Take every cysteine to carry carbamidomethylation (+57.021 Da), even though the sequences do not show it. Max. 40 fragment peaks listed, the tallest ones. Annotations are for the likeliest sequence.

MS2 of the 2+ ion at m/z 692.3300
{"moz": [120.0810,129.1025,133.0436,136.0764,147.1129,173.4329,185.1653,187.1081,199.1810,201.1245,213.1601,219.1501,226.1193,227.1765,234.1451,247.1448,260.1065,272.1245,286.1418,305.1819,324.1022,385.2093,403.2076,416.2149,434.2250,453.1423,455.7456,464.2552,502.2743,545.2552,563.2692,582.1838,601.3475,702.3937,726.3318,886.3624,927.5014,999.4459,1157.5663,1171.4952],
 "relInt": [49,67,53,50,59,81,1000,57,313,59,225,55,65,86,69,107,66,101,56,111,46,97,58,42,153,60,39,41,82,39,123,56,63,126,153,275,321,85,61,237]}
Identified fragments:
| m/z | ion |
|---|---|
| 147.1129 | y1 +K |
| 234.1451 | y2 +S |
| 305.1819 | y3 +A |
| 434.2250 | y4 +E |
| 563.2692 | y5 +E |
| 726.3318 | y6 +Y |
| 886.3624 | y7 +C |
| 999.4459 | y8 +I |
| 1171.4952 | y10 +GD |
| 213.1601 | b2 +LV |
| 385.2093 | b4 +GD |
| 129.1025 | y1-H2O |
| 416.2149 | y4-H2O |
| 545.2552 | y5-H2O |
| 185.1653 | a2 |
| 272.1245 | int VGD |
| 286.1418 | int GDI |
| 324.1022 | int CY |
| 453.1423 | int CYE |
| 582.1838 | int CYEE |
| 133.0436 | imm C(cam) |
| 136.0764 | imm Y |
Best hit: LVGDICYEEASK 0.99
Molecular formula: C59H94N14O22S
Calculated mass: 1382.6388 Da
Explained intensity: 65%
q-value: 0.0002
Precursor neutral mass: 1382.645 Da
Order not shown by the fragments: L1-V2, G3-D4

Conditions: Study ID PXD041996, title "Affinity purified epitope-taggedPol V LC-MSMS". Source species: Arabidopsis thaliana. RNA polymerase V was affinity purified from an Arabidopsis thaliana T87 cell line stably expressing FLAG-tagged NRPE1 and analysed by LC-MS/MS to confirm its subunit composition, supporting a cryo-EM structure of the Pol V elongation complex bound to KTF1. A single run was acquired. The sample was digested using trypsin. Note that the data were acquired on Q Exactive with HCD fragmentation.